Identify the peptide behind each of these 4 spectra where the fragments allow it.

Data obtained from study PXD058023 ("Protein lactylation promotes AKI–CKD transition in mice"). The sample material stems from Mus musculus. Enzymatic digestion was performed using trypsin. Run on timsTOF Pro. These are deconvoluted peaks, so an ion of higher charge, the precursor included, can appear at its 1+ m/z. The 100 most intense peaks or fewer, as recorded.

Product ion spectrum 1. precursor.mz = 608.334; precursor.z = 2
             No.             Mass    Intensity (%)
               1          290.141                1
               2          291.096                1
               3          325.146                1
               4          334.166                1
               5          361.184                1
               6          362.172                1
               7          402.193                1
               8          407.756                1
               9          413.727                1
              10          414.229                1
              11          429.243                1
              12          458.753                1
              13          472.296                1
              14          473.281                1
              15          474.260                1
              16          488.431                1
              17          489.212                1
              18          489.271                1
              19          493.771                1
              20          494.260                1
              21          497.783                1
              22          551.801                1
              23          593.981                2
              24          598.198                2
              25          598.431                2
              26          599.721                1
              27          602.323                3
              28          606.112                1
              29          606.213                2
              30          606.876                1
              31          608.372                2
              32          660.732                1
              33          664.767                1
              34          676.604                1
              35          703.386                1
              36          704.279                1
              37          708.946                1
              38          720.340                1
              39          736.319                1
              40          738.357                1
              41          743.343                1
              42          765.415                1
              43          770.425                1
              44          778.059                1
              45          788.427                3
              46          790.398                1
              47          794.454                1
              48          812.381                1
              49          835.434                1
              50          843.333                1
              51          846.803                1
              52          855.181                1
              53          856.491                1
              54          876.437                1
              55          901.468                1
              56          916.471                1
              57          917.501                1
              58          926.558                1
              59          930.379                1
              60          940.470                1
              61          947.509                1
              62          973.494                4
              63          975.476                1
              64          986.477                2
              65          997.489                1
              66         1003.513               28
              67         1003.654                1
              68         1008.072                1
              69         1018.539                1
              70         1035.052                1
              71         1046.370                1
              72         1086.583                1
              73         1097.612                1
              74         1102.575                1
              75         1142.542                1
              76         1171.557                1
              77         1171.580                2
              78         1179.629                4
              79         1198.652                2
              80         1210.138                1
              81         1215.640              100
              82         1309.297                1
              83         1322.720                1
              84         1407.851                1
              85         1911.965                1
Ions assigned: 290.141 [y2 +DR]; 361.184 [y3 +A]; 474.260 [y4 +I]; 602.323 [y5 +Q]; 788.427 [y6 +K(cm)]; 916.471 [y7 +Q]; 458.753 [y7(2+)]; 1003.513 [y8 +S]; 1102.575 [y9 +V]; 551.801 [y9(2+)]; 770.425 [y6-H2O]; 986.477 [y8-NH3]
Best candidate: IVSQK(cm)QIADR
ID confidence: 0.75
Competing matches: other (confidence 0.25)

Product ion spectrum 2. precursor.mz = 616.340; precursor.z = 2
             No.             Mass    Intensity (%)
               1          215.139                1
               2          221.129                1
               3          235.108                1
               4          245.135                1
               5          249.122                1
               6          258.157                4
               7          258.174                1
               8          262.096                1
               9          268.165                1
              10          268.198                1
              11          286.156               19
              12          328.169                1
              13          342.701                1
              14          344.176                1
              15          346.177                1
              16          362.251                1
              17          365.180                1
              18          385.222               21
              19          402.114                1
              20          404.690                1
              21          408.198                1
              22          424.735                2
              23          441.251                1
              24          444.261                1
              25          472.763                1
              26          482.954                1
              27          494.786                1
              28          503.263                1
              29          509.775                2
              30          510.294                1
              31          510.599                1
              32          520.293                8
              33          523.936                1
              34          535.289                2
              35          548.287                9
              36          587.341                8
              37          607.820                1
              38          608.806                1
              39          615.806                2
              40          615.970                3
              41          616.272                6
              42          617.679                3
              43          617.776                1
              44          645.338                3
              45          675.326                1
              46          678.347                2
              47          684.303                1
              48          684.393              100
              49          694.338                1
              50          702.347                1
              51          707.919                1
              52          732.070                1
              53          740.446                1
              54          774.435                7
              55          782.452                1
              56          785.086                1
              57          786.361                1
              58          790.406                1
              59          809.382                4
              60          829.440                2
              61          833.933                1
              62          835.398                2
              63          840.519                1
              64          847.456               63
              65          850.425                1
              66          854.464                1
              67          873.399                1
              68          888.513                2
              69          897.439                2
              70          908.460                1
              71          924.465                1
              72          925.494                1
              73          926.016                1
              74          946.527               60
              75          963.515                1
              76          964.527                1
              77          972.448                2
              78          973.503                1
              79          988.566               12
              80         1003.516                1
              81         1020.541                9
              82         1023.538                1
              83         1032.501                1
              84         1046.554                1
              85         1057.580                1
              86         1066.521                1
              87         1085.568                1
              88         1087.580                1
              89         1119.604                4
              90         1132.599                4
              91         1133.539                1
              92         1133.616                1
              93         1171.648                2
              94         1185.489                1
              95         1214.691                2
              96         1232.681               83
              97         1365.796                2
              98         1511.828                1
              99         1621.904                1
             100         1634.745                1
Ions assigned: 587.341 [y4]; 684.393 [y5 +P]; 342.701 [y5(2+)]; 847.456 [y6 +Y]; 946.527 [y7 +V]; 1132.599 [y8 +W]; 286.156 [b2 +VW]; 385.222 [b3 +V]; 548.287 [b4 +Y]; 645.338 [b5 +P]; 1085.568 [b8 +PEK(hib)]; 829.440 [y6-H2O]; 258.157 [a2]; 520.293 [a4]; 607.820 [precursor-NH3(2+)]
Best candidate: VWVYPPEK(hib)K
ID confidence: 0.85
Competing matches: VWVYPPEKK(hib) (confidence 0.05)

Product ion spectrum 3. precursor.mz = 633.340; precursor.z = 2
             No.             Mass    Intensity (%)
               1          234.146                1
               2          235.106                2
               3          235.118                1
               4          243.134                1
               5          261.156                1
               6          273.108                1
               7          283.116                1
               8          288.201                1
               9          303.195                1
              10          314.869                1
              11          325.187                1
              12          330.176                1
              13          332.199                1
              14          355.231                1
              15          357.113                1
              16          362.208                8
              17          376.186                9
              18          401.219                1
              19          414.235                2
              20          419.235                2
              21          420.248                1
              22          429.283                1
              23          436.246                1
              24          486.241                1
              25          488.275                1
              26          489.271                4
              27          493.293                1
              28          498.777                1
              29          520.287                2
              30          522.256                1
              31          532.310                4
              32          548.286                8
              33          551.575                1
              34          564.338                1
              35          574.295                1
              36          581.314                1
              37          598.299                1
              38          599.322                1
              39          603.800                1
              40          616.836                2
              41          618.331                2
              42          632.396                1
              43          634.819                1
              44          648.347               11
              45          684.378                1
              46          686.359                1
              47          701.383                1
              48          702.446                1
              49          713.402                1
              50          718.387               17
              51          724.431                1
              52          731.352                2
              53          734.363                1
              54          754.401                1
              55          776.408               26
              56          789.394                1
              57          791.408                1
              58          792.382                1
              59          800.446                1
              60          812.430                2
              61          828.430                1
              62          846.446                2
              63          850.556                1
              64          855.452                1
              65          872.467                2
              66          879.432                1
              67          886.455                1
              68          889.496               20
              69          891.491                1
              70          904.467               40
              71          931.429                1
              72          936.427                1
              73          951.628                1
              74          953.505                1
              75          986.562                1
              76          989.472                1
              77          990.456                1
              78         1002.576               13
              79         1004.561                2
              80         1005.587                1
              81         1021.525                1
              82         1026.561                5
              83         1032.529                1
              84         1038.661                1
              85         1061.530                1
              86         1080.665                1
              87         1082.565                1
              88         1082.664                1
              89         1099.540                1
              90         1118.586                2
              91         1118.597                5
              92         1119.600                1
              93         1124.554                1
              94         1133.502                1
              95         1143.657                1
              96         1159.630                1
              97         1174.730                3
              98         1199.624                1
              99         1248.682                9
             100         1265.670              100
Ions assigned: 234.146 [y2 +SK]; 532.310 [y5 +GLQ]; 718.387 [y6 +W]; 1118.597 [y8 +K(hib)W]; 362.208 [b2 +FK(hib)]; 548.286 [b3 +W]; 734.363 [b4 +W]; 904.467 [b6 +GL]; 1032.529 [b7 +Q]; 886.455 [b6-H2O]; 520.287 [a3]; 1265.670 [precursor]; 1119.600 [y8 isotope]
Best candidate: FK(hib)WWGLQSK
ID confidence: 0.90
Likely co-fragmented peptide: DFLLQQTMLR, 2+, precursor 632.84. Ions: 288.201 [y2]; 376.186 [b3]; 489.271 [b4]; 648.347 [y5]; 776.408 [y6]; 889.496 [y7]; 1002.576 [y8]

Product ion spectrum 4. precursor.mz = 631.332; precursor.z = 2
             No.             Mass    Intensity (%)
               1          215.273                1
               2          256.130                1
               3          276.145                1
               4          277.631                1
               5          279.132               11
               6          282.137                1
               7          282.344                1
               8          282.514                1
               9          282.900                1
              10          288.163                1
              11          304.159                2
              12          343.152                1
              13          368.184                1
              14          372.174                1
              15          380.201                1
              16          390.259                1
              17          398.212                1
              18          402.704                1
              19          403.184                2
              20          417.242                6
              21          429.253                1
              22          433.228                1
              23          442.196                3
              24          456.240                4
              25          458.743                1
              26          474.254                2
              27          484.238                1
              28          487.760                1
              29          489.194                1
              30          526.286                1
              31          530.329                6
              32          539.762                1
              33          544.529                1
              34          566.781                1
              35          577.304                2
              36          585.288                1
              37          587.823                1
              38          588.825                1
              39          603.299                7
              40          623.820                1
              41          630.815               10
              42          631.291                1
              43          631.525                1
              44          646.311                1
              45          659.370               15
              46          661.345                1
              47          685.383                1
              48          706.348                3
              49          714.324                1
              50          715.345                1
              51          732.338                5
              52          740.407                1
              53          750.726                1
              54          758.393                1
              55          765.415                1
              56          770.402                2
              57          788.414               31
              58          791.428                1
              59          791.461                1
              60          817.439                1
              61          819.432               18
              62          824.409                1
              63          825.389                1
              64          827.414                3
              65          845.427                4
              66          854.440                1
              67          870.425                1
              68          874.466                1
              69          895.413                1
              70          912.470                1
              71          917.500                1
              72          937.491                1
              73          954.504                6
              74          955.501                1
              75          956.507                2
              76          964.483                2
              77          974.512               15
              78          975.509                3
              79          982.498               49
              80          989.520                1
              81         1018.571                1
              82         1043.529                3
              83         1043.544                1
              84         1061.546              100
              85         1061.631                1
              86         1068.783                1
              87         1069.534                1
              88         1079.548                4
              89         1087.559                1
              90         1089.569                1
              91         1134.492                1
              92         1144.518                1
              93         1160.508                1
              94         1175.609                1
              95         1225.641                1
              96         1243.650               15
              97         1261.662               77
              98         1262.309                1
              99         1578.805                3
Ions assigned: 304.159 [y2 +ER]; 417.242 [y3 +L]; 530.329 [y4 +I]; 659.370 [y5 +E]; 788.414 [y6 +E]; 974.512 [y7 +K(cm)]; 487.760 [y7(2+)]; 1061.546 [y8 +S]; 587.823 [y9(2+) +I]; 474.254 [b4]; 603.299 [b5 +E]; 732.338 [b6 +E]; 845.427 [b7 +I]; 1087.559 [b9 +LE]; 770.402 [y6-H2O]; 956.507 [y7-H2O]; 1043.529 [y8-H2O]; 456.240 [b4-H2O]; 585.288 [b5-H2O]; 714.324 [b6-H2O]; 827.414 [b7-H2O]; 1069.534 [b9-H2O]; 1261.662 [precursor]; 372.174 [int(EEI)]; 403.184 [int(SK(cm)E)]; 975.509 [y7 isotope]
Best candidate: SISK(cm)EEILER
ID confidence: 0.75
Competing matches: other (confidence 0.25)